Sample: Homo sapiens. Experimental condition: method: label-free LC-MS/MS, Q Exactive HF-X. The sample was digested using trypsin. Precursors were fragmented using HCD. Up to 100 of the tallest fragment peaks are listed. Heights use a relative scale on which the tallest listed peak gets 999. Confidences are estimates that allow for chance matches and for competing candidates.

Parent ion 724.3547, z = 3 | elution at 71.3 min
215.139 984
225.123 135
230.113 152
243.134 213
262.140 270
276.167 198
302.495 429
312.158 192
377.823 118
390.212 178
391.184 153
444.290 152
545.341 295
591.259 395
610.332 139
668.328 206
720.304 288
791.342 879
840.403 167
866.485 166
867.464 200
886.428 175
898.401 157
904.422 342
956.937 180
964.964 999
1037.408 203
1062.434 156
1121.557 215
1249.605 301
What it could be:
* ELSAERPLNEQIAEAEEDK, probability 0.90
Modifications: none; Formula: C90H147N25O37; Precursor mass error: +1.5 ppm; Explained intensity: 62%; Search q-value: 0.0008; Protein: Secretogranin-3 (SCG3, Q8WXD2); Residues: 35-53; Species: Homo sapiens; Order not fixed by the main ion series: E1-L2, S3-Q11, A15-E16, D18-K19
Annotated peaks: y2 (262.140), y3 (391.184), y5 (591.259), y6 (720.304), y7 (791.342), y8 (904.422), y17 2+ (964.964), b2 (243.134), b2-H2O (225.123), b3-H2O (312.158), b10-H2O (1121.557), b11-H2O (1249.605), a2 (215.139)